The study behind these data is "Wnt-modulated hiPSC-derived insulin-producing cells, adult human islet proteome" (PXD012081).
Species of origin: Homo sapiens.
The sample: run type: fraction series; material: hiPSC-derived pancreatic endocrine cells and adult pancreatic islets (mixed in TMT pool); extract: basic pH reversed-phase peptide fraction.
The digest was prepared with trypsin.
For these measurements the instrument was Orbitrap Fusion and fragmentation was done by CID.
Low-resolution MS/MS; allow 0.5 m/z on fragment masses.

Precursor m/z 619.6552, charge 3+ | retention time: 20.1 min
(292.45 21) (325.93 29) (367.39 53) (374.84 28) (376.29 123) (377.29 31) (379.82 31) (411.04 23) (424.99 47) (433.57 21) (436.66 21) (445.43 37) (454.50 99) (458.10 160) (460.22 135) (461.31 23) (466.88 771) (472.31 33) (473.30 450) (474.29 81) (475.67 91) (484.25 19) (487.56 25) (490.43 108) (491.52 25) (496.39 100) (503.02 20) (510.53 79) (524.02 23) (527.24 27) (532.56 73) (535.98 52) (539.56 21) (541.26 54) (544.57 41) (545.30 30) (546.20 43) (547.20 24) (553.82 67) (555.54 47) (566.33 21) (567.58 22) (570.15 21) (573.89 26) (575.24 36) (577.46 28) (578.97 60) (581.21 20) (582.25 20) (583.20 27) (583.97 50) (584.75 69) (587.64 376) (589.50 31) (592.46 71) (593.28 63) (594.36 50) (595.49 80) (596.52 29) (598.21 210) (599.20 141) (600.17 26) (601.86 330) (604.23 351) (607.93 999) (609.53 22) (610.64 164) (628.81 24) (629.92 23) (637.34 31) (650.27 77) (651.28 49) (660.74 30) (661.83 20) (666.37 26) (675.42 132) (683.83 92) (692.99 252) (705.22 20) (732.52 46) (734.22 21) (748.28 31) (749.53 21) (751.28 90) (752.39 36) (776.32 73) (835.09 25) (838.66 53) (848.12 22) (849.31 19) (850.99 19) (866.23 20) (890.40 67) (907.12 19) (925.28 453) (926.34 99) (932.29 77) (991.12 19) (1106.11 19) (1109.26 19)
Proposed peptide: [TMT6plex]-VTSSM[Oxidation]SSPSM[Oxidation]QPK[TMT6plex]
Certainty: very strong
Modifications: a TMT 6/10/11-plex tag on the N-terminus, oxidation on M5, oxidation on M10 and a TMT 6/10/11-plex tag on K13; Monoisotopic mass: 1855.9425 Da; Mass error: +0.7 ppm; Source protein: Liprin-alpha-1 (PPFIA1, Q13136); Residues: 1166-1178; Taxon: Homo sapiens; Order not shown by the fragments: V1-S4, P8-S9, M10-Q11
Annotation:
y1: 376.29
y1+i: 377.29
b7-H2O^2: 454.50
y6^2: 466.88
y2: 473.30
y2+i: 474.29
b4: 604.23
b11-H2O^2: 683.83
b11^2: 692.99
y4: 748.28
b5: 751.28
b5+i: 752.39
b7: 925.28
b7+i: 926.34